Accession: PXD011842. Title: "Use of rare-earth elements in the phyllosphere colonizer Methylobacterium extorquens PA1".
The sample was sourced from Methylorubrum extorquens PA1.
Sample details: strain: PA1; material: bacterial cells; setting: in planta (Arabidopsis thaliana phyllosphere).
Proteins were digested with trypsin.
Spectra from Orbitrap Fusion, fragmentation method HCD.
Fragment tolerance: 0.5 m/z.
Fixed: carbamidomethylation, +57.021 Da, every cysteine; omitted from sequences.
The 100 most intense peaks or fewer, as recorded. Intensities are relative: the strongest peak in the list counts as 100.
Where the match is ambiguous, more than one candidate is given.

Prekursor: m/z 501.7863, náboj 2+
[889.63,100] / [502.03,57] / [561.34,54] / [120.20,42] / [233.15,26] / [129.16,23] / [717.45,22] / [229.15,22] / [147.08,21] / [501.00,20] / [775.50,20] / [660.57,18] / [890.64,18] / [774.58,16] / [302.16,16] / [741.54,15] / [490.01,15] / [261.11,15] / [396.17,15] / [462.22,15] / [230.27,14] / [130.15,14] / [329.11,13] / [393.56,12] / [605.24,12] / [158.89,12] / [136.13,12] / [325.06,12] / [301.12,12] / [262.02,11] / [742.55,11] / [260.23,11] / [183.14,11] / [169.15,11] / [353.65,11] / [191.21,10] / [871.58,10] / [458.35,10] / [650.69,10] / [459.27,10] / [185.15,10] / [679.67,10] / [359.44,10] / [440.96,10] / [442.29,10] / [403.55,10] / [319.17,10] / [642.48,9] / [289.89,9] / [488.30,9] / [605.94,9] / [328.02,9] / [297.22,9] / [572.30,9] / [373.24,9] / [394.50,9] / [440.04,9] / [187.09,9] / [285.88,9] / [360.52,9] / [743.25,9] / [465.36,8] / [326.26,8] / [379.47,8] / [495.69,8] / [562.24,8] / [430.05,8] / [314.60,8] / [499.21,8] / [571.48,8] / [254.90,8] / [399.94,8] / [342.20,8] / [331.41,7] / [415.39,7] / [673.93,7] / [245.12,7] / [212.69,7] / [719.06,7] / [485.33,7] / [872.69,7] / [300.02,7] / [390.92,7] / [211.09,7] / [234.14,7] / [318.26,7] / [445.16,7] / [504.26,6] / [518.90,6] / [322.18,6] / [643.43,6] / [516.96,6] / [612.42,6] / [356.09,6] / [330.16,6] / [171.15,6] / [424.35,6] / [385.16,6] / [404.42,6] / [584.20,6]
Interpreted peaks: y9 (889.63); y5 (561.34); y1-H2O (129.16); y7 (717.45); b2 (229.15); y1 (147.08); y6 (660.57); y9 iso1 (890.64); y8 (774.58); b4-H2O (325.06); y2 (260.23); y7(2+) (359.44); b5 (442.29); y3 (373.24); y5 iso1 (562.24); b6 (499.21); b2-H2O (211.09); y4 (504.26); b7-H2O (612.42); b5-H2O (424.35)
Interpretation: LN[Deamidated]GGVGMLLK
Confidence in the match: secure
Modifications: deamidation on N2
Elemental formula: C44H79N11O13S
Bond coverage: 9 of 9
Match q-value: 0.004
Neutral mass: 1001.558 Da
Stretches of unproven order: none